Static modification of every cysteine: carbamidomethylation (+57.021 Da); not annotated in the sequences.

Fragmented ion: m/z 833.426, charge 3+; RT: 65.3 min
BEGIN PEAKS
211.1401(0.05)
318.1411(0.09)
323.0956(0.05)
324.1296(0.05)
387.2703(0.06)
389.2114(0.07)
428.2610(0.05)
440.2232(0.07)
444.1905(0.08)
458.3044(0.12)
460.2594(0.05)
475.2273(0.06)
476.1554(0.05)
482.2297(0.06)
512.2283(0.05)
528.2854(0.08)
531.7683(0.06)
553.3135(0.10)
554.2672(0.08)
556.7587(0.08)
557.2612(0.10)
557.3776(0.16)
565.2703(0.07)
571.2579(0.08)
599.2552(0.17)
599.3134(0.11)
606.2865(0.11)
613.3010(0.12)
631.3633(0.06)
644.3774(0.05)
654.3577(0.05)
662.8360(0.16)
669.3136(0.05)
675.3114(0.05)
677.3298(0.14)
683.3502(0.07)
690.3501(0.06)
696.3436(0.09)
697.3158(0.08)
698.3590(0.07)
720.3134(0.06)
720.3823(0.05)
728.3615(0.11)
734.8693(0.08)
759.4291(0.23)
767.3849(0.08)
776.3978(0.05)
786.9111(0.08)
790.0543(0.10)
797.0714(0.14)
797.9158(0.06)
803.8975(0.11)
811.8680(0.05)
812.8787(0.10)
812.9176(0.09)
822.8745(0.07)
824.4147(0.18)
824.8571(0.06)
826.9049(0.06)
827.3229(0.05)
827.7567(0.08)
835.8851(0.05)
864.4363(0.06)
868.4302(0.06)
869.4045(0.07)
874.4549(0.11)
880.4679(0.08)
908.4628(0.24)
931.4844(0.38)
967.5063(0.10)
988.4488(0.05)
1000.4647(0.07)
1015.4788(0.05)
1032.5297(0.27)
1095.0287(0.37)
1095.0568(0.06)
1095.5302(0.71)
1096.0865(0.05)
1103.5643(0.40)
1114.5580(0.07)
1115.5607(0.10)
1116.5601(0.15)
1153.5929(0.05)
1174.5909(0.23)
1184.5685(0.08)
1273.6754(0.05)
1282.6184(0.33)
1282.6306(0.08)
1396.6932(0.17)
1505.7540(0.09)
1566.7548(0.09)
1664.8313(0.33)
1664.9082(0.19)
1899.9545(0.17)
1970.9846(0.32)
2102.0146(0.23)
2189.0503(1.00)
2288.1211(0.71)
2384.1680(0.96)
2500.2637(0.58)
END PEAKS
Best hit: IPVSMATAHPGYVAATGDSDVAVLR (confidence 0.99)
PTMs: none
Chemical formula: C109H176N30O35S
Calculated monoisotopic mass: 2497.2635 Da
Protein: Coagulation factor VIIi (f7i, A0A8D0AW39)
Position in protein: 270-294
Residues whose order the peaks leave open: I1-P2, T7-A8, P10-G11, S19-D20, V23-R25
Annotated peaks: 387.27: y3 | 458.30: y4 | 557.38: y5 | 759.43: y7 | 874.45: y8 | 931.48: y9 | 1032.53: y10 | 1103.56: y11 | 1174.59: y12 | 1273.68: y13 | 864.44: y17++ | 1899.95: y19 | 1970.98: y20 | 2102.01: y21 | 2189.05: y22 | 1095.03: y22++ | 2288.12: y23 | 211.14: b2 | 528.29: b5 | 599.31: b6 | 908.46: b9 | 531.77: b11++ | 613.30: b12++ | 662.84: b13++ | 698.36: b14++ | 812.92: b17++ | 786.91: y16-H2O++ | 1184.57: y24-NH3++ | 803.90: b17-H2O++ | 1153.59: b24-H2O++ | 880.47: a9 | 827.76: precursor-NH3+++ | 318.14: int PGY | 1095.53: y22++ iso1

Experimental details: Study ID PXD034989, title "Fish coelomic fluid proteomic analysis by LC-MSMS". Whole fluids stacked on NuPAGE gel and in-gel trypsin digested; HPLC fractions digested in solution. nanoLC on Aurora C18 column with 120 min (fluids) or 40 min (fractions) gradient, timsTOF Pro PASEF DDA. Protein digestion was performed with trypsin. MS/MS acquired on timsTOF Pro.